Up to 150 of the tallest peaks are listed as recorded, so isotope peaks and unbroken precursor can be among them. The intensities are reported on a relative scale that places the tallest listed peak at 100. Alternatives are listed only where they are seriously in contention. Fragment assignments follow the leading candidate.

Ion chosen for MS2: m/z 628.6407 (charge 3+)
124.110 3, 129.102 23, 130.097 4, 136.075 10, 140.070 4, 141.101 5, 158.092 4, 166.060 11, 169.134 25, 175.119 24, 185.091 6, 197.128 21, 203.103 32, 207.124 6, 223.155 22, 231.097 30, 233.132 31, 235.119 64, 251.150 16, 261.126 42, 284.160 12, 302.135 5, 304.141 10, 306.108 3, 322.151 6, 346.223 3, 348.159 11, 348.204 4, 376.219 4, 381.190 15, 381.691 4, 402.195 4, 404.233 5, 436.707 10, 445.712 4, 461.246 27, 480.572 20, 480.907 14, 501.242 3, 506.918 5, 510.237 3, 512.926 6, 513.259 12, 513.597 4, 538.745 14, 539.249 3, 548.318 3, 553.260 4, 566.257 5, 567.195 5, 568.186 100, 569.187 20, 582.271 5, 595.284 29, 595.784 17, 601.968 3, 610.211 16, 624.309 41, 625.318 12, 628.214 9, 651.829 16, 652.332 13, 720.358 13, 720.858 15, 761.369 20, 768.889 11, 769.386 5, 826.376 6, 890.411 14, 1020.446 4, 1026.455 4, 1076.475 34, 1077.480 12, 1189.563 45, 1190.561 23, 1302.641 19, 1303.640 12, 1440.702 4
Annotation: {"175.119": "y1+", "461.246": "y4+", "624.309": "y5+", "761.369": "y6+", "381.190": "y6++", "890.411": "y7+", "445.712": "y7++", "510.237": "y8++", "1076.475": "y9+", "538.745": "y9++", "1189.563": "y10+", "595.284": "y10++", "1302.641": "y11+", "651.829": "y11++", "720.358": "y12++", "768.889": "y13++", "512.926": "y13+++", "261.126": "b2+", "348.159": "b3+", "582.271": "b5+", "158.092": "y1-NH3+", "304.141": "y5-NH3++", "436.707": "y7-H2O++", "197.128": "b2-CH4SO+", "284.160": "b3-CH4SO+", "233.132": "a2+", "185.091": "int(SP)", "207.124": "int(PH-CO)", "223.155": "int(HI-CO)", "235.119": "int(PH)", "251.150": "int(HI)", "322.151": "int(SPH)", "348.204": "int(PHI)", "136.075": "imm Y", "381.691": "y6++ 13C", "539.249": "y9++ 13C", "595.784": "y10++ 13C", "625.318": "y5+ 13C", "652.332": "y11++ 13C", "720.858": "y12++ 13C", "769.386": "y13++ 13C", "1077.480": "y9+ 13C", "1190.561": "y10+ 13C", "1303.640": "y11+ 13C"}
Proposed sequence: M[Oxidation]LSPHILGEEHYNTAR (confidence 99%)
PTMs: oxidation on M1 | Formula: C81H126N24O26S | Calculated mass: 1882.8996 Da | Precursor error: +0.4 ppm | Matched intensity: 65% | Bond coverage: 12 of 15 | Neutral mass: 1882.900 Da | Stretches of unproven order: M1-L2, N13-A15

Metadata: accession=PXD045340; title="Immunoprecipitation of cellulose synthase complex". The biological source of the sample is Arabidopsis thaliana. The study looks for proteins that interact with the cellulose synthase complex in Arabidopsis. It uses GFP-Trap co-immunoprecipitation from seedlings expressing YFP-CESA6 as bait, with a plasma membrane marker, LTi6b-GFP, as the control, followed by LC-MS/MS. Sample details: material: seedlings; genotype: expressing LTi6b-GFP; treatment: control bait LTi6b-GFP; time: 10 days old; extract: GFP-Trap immunoprecipitation, on-bead trypsin digest. Peptides were generated by digestion with trypsin. The measurements used Q Exactive as the mass spectrometer and HCD for fragmentation.